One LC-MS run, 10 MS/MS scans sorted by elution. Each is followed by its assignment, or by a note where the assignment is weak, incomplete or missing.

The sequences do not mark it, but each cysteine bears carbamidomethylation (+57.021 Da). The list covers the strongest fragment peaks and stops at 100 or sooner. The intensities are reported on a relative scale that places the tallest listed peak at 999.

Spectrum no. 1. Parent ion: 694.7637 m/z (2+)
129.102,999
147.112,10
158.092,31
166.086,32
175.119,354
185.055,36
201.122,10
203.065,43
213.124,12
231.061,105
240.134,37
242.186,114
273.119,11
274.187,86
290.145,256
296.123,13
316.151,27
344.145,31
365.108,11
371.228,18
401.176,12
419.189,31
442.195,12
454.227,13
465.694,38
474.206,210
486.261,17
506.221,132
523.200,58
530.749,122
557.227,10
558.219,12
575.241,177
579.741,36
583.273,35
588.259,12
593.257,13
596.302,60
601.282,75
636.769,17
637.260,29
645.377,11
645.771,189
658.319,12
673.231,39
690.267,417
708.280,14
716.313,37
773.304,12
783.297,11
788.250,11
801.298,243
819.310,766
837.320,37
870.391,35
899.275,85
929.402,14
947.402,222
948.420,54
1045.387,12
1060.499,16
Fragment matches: 175.119 (y1) | 290.145 (y2) | 419.189 (y3) | 506.221 (y4) | 673.231 (y5) | 788.250 (y6) | 1045.387 (y8) | 523.200 (y8++) | 579.741 (y9++) | 637.260 (y10++) | 231.061 (b2) | 344.145 (b3) | 601.282 (b5) | 716.313 (b6) | 158.092 (y1-NH3) | 273.119 (y2-NH3) | 401.176 (y3-H2O) | 575.241 (y5-H3PO4) | 690.267 (y6-H3PO4) | 819.310 (y7-H3PO4) | 899.275 (y7-H2O) | 947.402 (y8-H3PO4) | 474.206 (y8-H3PO4++) | 1060.499 (y9-H3PO4) | 530.749 (y9-H3PO4++) | 588.259 (y10-H3PO4++) | 454.227 (b4-H2O) | 583.273 (b5-H2O) | 203.065 (a2) | 316.151 (a3) | 645.771 (prec-H3PO4++) | 242.186 (internal LK) | 371.228 (internal LKE)
Likeliest peptide: DDLKEDS(+79.97)SEDR
Assignment confidence: 95%
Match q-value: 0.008

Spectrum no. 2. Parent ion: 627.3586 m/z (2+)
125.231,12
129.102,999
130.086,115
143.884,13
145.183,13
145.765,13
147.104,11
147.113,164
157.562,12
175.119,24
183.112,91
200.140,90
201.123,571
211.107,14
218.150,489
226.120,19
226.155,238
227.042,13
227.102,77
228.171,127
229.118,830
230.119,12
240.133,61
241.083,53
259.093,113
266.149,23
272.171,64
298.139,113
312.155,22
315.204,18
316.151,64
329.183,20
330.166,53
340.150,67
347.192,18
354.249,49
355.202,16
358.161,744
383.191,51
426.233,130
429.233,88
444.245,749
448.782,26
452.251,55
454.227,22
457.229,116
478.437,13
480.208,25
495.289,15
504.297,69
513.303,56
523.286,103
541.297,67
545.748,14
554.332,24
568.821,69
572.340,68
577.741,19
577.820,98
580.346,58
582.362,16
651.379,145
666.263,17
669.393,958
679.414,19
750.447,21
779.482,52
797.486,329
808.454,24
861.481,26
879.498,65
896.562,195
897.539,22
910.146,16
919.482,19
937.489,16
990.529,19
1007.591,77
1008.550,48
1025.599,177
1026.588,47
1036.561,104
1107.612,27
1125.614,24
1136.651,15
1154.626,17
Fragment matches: 147.113 (y1) | 218.150 (y2) | 347.192 (y3) | 444.245 (y4) | 572.340 (y5) | 669.393 (y6) | 797.486 (y7) | 896.562 (y8) | 448.782 (y8++) | 1025.599 (y9) | 513.303 (y9++) | 577.820 (y10++) | 229.118 (b2) | 358.161 (b3) | 457.229 (b4) | 1036.561 (b9) | 1107.612 (b10) | 129.102 (y1-H2O) | 130.086 (y1-NH3) | 200.140 (y2-H2O) | 329.183 (y3-H2O) | 426.233 (y4-H2O) | 554.332 (y5-H2O) | 651.379 (y6-H2O) | 779.482 (y7-H2O) | 1007.591 (y9-H2O) | 504.297 (y9-H2O++) | 568.821 (y10-H2O++) | 211.107 (b2-H2O) | 340.150 (b3-H2O) | 201.123 (a2) | 330.166 (a3) | 429.233 (a4) | 226.155 (internal KP) | 227.102 (internal PE) | 228.171 (internal VK) | 241.083 (internal EE-H2O) | 259.093 (internal EE) | 298.139 (internal PEA) | 354.249 (internal KPK) | 452.251 (internal PKPE) | 523.286 (internal PKPEA) | 230.119 (b2 M+1)
Likeliest peptide: VEEVKPKPEAK
Assignment confidence: 99%

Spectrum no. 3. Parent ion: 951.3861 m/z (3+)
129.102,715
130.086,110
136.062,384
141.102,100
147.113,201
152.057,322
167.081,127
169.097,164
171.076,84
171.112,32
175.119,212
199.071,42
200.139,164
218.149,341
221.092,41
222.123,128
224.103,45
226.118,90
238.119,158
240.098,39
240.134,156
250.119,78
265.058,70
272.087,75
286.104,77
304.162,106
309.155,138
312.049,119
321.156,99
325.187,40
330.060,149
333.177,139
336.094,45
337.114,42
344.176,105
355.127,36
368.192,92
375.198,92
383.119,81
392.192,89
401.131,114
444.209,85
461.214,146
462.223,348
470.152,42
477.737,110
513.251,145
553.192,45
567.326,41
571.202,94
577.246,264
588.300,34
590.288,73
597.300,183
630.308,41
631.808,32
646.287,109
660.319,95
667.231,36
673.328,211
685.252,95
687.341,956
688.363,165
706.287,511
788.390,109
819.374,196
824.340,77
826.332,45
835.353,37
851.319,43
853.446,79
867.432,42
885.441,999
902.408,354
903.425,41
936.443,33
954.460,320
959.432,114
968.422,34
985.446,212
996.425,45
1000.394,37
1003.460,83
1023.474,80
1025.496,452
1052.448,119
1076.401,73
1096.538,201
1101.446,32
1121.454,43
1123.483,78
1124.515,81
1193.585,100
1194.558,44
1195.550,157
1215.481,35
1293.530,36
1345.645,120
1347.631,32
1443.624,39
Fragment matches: 175.119 (y1) | 304.162 (y2) | 375.198 (y3) | 590.288 (y5) | 687.341 (y6) | 344.176 (y6++) | 788.390 (y7) | 885.441 (y8) | 1052.448 (y9) | 1123.483 (y10) | 646.287 (y12++) | 200.139 (b2) | 567.326 (b6) | 1121.454 (b10) | 1293.530 (b12) | 867.432 (y8-H2O) | 954.460 (y9-H3PO4) | 477.737 (y9-H3PO4++) | 1025.496 (y10-H3PO4) | 513.251 (y10-H3PO4++) | 1096.538 (y11-H3PO4) | 1193.585 (y12-H3PO4) | 597.300 (y12-H3PO4++) | 1023.474 (b10-H3PO4) | 1124.515 (b11-H3PO4) | 1195.550 (b12-H3PO4) | 240.134 (internal PAA) | 336.094 (internal S(+79.97)PA) | 368.192 (internal PAAQ)
Likeliest peptide: AKPAAQS(+79.97)EEETATS(+79.97)PAAS(+79.97)PTPQSAER
Assignment confidence: 85%
Other contenders: AKPAAQS(+79.97)EEETAT(+79.97)SPAAS(+79.97)PTPQSAER (confidence 10%)
Localization is not certain.

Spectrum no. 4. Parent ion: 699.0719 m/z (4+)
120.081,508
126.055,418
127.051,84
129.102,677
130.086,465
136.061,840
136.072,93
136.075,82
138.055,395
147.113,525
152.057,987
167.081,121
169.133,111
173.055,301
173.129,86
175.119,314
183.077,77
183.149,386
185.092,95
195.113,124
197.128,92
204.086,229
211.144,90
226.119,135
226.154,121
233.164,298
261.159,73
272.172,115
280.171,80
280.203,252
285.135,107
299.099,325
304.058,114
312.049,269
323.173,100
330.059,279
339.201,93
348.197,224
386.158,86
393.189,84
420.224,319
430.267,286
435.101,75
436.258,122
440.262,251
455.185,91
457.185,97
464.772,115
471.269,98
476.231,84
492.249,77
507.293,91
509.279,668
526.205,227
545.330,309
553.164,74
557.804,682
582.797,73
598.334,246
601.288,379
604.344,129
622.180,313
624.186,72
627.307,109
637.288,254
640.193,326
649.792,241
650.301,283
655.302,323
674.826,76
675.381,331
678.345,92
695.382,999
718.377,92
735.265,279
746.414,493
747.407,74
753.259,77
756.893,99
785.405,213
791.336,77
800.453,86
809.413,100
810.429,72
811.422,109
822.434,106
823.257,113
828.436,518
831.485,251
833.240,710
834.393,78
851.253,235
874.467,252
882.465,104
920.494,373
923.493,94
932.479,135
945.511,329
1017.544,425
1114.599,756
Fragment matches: 175.119 (y1) | 272.172 (y2) | 598.334 (y5) | 695.382 (y6) | 348.197 (y6++) | 920.494 (y8) | 1017.544 (y9) | 509.279 (y9++) | 1114.599 (y10) | 557.804 (y10++) | 718.377 (y13++) | 874.467 (y16++) | 851.253 (b6) | 809.413 (y15-NH3++) | 386.158 (b3-H3PO4) | 553.164 (b4-H3PO4) | 640.193 (b5-H3PO4) | 833.240 (b6-H2O) | 823.257 (a6) | 323.173 (internal PPQ) | 339.201 (internal PIQ) | 393.189 (internal APSH) | 420.224 (internal PPPQ) | 436.258 (internal PPIQ) | 507.293 (internal PPIQA) | 604.344 (internal PPIQAP)
Likeliest peptide: RCS(+79.97)S(+79.97)SLPPIQAPSHPPPQPPTQPR at M+1
Assignment confidence: 75%
Other contenders: RCS(+79.97)SS(+79.97)LPPIQAPSHPPPQPPTQPR at M+1 (confidence 10%); RCSS(+79.97)S(+79.97)LPPIQAPSHPPPQPPTQPR at M+1 (confidence 10%)
Localization is not certain.

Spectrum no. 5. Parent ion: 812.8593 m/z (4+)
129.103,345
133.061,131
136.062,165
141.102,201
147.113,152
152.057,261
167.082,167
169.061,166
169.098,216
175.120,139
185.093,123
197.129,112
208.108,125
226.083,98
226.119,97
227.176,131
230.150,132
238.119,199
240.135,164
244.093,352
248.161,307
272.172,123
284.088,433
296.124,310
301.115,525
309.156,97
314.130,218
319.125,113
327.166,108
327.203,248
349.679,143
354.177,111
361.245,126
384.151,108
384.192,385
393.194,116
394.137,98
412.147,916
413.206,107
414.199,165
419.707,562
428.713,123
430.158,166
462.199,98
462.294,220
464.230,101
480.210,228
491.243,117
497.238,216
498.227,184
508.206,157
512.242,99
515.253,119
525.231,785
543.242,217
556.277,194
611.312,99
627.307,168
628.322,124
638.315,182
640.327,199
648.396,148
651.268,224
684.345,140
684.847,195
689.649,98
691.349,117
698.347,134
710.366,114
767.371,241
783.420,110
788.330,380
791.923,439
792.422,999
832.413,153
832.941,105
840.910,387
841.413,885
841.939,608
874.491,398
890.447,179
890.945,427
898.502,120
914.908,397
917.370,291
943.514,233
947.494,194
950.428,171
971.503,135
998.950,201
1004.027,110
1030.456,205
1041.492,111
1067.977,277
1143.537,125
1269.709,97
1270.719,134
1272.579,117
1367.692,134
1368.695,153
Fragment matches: 175.120 (y1) | 491.243 (y4) | 651.268 (y5) | 788.330 (y6) | 917.370 (y7) | 1030.456 (y8) | 1143.537 (y9) | 1272.579 (y10) | 914.908 (y17++) | 950.428 (y18++) | 998.950 (y19++) | 169.098 (b2) | 240.135 (b3) | 327.166 (b4) | 414.199 (b5) | 556.277 (b7) | 627.307 (b8) | 698.347 (b9) | 309.156 (b4-H2O) | 767.371 (b10-H2O) | 141.102 (a2)
Likeliest peptide: PAASSAAAASAAASS(+79.97)PAGGGGEAQELLEHCGVCR
Assignment confidence: 70%
Other contenders: PAASSAAAASAAAS(+79.97)SPAGGGGEAQELLEHCGVCR (confidence 25%)
Localization is not certain.

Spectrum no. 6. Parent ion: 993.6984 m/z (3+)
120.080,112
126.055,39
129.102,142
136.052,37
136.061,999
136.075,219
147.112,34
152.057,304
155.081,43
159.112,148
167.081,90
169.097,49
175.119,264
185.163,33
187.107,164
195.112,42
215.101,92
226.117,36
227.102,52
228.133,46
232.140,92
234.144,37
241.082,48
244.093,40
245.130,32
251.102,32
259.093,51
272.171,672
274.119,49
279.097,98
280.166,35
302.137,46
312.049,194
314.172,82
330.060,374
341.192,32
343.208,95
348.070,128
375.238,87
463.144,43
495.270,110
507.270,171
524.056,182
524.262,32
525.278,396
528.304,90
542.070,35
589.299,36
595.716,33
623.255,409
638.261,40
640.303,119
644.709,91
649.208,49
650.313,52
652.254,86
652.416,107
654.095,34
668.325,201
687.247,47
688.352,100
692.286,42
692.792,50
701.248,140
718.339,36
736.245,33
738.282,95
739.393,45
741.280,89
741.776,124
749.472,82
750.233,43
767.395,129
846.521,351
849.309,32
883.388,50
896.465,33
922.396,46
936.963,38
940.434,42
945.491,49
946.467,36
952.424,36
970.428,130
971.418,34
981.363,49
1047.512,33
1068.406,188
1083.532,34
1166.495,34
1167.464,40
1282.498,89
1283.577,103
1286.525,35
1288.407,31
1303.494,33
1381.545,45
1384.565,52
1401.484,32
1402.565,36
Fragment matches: 175.119 (y1) | 272.171 (y2) | 623.255 (y5) | 738.282 (y6) | 981.363 (y8) | 1068.406 (y9) | 1167.464 (y10) | 1282.498 (y11) | 1381.545 (y12) | 279.097 (b2) | 750.233 (b12++) | 849.309 (b14++) | 341.192 (y3-H3PO4) | 525.278 (y5-H3PO4) | 640.303 (y6-H3PO4) | 883.388 (y8-H3PO4) | 970.428 (y9-H3PO4) | 1283.577 (y12-H3PO4) | 463.144 (b4-H3PO4) | 649.208 (b6-H3PO4) | 1288.407 (b11-H3PO4) | 644.709 (b11-H3PO4++) | 1401.484 (b12-H3PO4) | 701.248 (b12-H3PO4++) | 251.102 (a2) | 302.137 (internal DVS) | 314.172 (internal VVD) | 136.075 (Imm-Y)
Likeliest peptide: YDS(+79.97)DGEKS(+79.97)DDNLVVDVSNEDPSS(+79.97)PR
Assignment confidence: 95%

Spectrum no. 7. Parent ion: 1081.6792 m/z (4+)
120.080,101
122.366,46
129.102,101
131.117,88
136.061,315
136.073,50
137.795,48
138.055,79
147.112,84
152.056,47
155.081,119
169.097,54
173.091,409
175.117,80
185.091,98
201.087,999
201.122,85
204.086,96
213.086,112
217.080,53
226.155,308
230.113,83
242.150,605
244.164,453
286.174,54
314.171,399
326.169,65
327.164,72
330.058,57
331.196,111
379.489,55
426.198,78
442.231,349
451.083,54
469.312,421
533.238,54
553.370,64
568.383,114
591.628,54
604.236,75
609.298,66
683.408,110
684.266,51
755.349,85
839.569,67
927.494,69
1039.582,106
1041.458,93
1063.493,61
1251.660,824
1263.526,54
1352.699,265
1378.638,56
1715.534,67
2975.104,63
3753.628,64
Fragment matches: 147.112 (y1) | 244.164 (y2) | 469.312 (y4) | 568.383 (y5) | 683.408 (y6) | 1039.582 (y9) | 1251.660 (y11) | 1352.699 (y12) | 1063.493 (y19++) | 201.087 (b2) | 314.171 (b3) | 442.231 (b4) | 129.102 (y1-H2O) | 226.155 (y2-H2O) | 1715.534 (b15-NH3) | 2975.104 (b27-H3PO4) | 173.091 (a2) | 286.174 (a3) | 155.081 (internal PG) | 185.091 (internal PD-CO) | 213.086 (internal PD) | 230.113 (internal QT) | 242.150 (internal LQ) | 326.169 (internal PDI) | 327.164 (internal QTP)
Likeliest peptide: AELQPGGPS(+79.97)EDECS(+79.97)DAS(+79.97)VEAAEDCVQTPDIQDDVPKPK
Assignment confidence: 70%

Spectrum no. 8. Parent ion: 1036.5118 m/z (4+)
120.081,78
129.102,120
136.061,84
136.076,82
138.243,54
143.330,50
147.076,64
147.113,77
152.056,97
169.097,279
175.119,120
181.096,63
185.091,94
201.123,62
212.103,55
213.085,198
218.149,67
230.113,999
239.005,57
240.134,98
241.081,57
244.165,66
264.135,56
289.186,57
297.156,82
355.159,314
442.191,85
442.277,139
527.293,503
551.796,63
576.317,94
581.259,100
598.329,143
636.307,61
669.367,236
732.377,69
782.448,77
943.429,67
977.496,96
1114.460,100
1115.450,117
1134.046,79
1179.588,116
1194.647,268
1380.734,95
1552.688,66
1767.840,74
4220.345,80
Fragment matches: 175.119 (y1) | 527.293 (y5) | 598.329 (y6) | 669.367 (y7) | 782.448 (y8) | 1194.647 (y12) | 1380.734 (y13) | 1134.046 (y21++) | 732.377 (b7-H3PO4) | 240.134 (internal AAP)
Likeliest peptide: SS(+79.97)PPRPQPPPPLLGTVSSPSSS(+79.97)PTHLWPSEVIAAPPSAR at M+1
Assignment confidence: 25%
Other contenders: SS(+79.97)PPRPQPPPPLLGTVSSPSS(+79.97)SPTHLWPSEVIAAPPSAR at M+1 (confidence 5%); S(+79.97)SPPRPQPPPPLLGTVSSPSSS(+79.97)PTHLWPSEVIAAPPSAR at M+1 (confidence 5%); SS(+79.97)PPRPQPPPPLLGTVSSPS(+79.97)SSPTHLWPSEVIAAPPSAR at M+1 (confidence 5%)
Localization is not certain.

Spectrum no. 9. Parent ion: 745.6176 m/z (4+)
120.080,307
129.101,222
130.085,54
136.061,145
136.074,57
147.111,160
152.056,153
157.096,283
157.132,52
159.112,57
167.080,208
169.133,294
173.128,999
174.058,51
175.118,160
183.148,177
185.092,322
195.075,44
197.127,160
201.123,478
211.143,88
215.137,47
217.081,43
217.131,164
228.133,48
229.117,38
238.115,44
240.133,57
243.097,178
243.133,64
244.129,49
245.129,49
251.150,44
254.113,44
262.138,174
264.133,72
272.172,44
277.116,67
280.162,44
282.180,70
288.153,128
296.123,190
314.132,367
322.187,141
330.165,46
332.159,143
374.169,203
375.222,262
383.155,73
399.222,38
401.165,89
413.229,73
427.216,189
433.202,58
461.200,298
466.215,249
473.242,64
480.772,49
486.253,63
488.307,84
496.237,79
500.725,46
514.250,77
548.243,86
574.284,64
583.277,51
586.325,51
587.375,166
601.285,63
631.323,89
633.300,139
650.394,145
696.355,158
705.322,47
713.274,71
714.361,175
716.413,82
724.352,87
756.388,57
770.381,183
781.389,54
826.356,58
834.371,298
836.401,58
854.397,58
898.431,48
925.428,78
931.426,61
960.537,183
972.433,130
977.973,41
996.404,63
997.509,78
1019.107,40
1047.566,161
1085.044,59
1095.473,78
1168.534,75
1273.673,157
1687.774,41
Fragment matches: 147.111 (y1) | 262.138 (y2) | 375.222 (y3) | 488.307 (y4) | 587.375 (y5) | 716.413 (y6) | 960.537 (y8) | 480.772 (y8++) | 1047.566 (y9) | 1273.673 (y11) | 201.123 (b2) | 288.153 (b3) | 601.285 (b6) | 714.361 (b7) | 129.101 (y1-H2O) | 130.085 (y1-NH3) | 244.129 (y2-H2O) | 583.277 (b6-H2O) | 696.355 (b7-H2O) | 173.128 (a2) | 296.123 (internal PSE-H2O) | 314.132 (internal PSE) | 330.165 (internal SEL) | 332.159 (internal SPF) | 374.169 (internal PFE) | 401.165 (internal SPSE) | 427.216 (internal PSEL) | 461.200 (internal ESPF) | 586.325 (internal PFEVI) | 120.080 (Imm-F)
Likeliest peptide: SLSPSELPVASVEKDS(+79.97)PESPFEVIIDK
Assignment confidence: 70%
Other contenders: SLSPSELPVAS(+79.97)VEKDSPESPFEVIIDK (confidence 25%)
Localization is not certain.

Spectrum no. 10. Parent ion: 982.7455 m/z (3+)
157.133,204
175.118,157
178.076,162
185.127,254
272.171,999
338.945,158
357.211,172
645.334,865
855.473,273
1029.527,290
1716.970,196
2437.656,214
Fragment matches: 175.118 (y1) | 272.171 (y2) | 645.334 (y5) | 855.473 (y7) | 1029.527 (y9) | 185.127 (b2) | 357.211 (b4) | 157.133 (a2)
Likeliest peptide: ALATPST(+79.97)PPNS(+79.97)PAQS(+79.97)PCSSPLPFEPR
Assignment confidence: 25%
Other contenders: ALATPS(+79.97)TPPNS(+79.97)PAQS(+79.97)PCSSPLPFEPR (confidence 15%); ALATPSTPPNS(+79.97)PAQS(+79.97)PCSS(+79.97)PLPFEPR (confidence 10%); ALATPS(+79.97)T(+79.97)PPNSPAQS(+79.97)PCSSPLPFEPR (confidence 5%)
Localization is not certain.

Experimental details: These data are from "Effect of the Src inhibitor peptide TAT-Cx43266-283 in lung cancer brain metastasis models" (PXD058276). The analysed material came from Mus musculus. Sample details: extract: phosphopeptides (titanium dioxide enrichment). Protease for the digest: trypsin. What were the spectra measured on? Q Exactive.